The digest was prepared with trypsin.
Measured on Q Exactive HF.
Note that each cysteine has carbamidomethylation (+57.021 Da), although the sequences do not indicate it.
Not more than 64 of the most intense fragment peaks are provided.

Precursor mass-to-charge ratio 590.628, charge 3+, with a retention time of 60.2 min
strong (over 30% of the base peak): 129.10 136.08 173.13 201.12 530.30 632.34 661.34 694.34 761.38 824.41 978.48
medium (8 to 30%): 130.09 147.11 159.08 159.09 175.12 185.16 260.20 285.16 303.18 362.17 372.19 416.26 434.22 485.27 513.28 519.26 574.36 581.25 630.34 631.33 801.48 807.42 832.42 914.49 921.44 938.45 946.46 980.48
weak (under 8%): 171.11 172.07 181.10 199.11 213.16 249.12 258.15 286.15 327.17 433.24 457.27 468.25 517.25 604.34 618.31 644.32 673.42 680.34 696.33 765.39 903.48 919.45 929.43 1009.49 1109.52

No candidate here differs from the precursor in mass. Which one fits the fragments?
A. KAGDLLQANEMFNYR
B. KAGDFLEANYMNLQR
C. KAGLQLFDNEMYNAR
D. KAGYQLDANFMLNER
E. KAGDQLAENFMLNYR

B. Matches among the b and y ions: 3 for A, 15 for B, 1 for C, 2 for D and 2 for E.

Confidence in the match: confident
Assigned peaks:
m/z 530.30: y4
m/z 661.34: y5
m/z 136.08: immonium Y
m/z 824.41: y6
m/z 632.34: b6
m/z 761.38: b7
m/z 946.46: b9
m/z 519.26: b5
m/z 175.12: y1
m/z 832.42: b8
m/z 372.19: b4
m/z 938.45: y7
m/z 416.26: y3
m/z 303.18: y2
m/z 513.28: y4-NH3
m/z 929.43: b9-NH3
m/z 1009.49: y8
m/z 286.15: y2-NH3
m/z 1109.52: b10
m/z 644.32: y5-NH3